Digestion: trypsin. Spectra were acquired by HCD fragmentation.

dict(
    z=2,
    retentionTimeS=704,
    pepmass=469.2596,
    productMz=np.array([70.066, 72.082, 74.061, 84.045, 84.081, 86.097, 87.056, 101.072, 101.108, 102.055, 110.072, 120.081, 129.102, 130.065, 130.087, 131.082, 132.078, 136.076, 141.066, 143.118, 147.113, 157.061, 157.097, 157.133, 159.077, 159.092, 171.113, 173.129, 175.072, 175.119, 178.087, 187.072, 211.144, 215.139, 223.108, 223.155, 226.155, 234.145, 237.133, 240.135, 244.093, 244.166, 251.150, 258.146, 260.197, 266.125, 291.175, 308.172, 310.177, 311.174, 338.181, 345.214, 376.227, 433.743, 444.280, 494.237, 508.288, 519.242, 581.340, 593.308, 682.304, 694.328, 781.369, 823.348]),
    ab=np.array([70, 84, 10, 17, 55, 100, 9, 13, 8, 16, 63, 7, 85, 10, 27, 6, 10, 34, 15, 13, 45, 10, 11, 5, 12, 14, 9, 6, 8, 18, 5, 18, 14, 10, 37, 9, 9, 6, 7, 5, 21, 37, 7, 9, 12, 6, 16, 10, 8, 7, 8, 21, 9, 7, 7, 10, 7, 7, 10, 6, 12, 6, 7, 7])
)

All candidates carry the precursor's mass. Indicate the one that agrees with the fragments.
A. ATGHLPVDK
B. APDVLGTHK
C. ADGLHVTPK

C, ADGLHVTPK. Matched b and y ion counts: 2 for A, 2 for B and 12 for C.

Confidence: 99%
Fragment matches:
m/z 70.07: immonium P
m/z 72.08: immonium V
m/z 74.06: immonium T
m/z 84.08: immonium K-NH3
m/z 86.10: immonium L/I
m/z 101.11: immonium K
m/z 110.07: immonium H
m/z 129.10: y1-H2O
m/z 130.09: y1-NH3
m/z 143.12: internal GL-CO
m/z 147.11: y1
m/z 159.08: a2
m/z 171.11: internal GL
m/z 187.07: b2
m/z 223.16: internal LH-CO
m/z 226.16: y2-H2O
m/z 237.13: internal HV
m/z 244.09: b3
m/z 244.17: y2
m/z 251.15: internal LH
m/z 291.18: y5^2+
m/z 308.17: internal GLH
m/z 338.18: internal HVT
m/z 345.21: y3
m/z 376.23: y7^2+
m/z 433.74: y8^2+
m/z 444.28: y4
m/z 494.24: b5
m/z 581.34: y5
m/z 593.31: b6